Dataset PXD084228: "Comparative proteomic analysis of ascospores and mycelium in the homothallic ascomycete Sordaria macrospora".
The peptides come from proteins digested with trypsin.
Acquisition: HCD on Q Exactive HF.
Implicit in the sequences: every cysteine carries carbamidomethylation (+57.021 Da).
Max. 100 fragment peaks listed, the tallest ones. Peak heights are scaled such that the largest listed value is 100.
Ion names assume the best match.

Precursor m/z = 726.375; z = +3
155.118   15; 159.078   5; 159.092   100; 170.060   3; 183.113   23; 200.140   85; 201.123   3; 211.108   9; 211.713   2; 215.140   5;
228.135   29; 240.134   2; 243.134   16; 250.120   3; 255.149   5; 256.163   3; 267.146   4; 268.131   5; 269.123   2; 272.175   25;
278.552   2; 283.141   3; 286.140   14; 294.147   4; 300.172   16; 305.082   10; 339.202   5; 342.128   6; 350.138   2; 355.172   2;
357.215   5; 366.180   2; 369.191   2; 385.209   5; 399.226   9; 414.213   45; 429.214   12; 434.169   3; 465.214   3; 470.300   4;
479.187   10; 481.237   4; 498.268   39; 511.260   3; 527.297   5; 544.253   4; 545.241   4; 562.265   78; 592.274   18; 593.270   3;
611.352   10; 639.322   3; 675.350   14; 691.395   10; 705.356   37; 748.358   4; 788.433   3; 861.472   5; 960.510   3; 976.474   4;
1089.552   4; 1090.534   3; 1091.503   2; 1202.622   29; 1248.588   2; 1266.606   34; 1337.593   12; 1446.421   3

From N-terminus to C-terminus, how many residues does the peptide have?
Number of residues: 19.

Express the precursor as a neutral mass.
Multiplying (m/z − 1.00728) by 3 gives a neutral mass of 2176.103 Da.

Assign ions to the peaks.
294.147  y2 +M[Oxidation]K
465.214  y4 +GN
562.265  y5 +P
675.350  y6 +I
788.433  y7 +I
1266.606  y11
228.135  b2 +NL
414.213  b3 +W
527.297  b4 +L
498.268  y5-CH4SO
545.241  y5-NH3
611.352  y6-CH4SO
1202.622  y11-CH4SO
1248.588  y11-H2O
211.108  b2-NH3
639.322  b5-NH3
200.140  a2
215.140  int(LE-CO)
243.134  int(LE)
256.163  int(VGV)
268.131  int(EVG-H2O)
269.123  int(PGN)
272.175  int(LW-CO)
286.140  int(EVG)
300.172  int(LW)
342.128  int(PED)
385.209  int(EVGV)
399.226  int(LEVG)
429.214  int(WLE)
479.187  int(PEDH)
592.274  int(PEDHI)
705.356  int(PEDHII)
159.092  immonium W

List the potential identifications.
NLWLEVGVPEDHIIPGNM[Oxidation]K, probability 0.99

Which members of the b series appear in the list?
b2, b3 and b4.

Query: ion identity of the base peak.
Identity of m/z 159.092: immonium W - the immonium ion of tryptophan.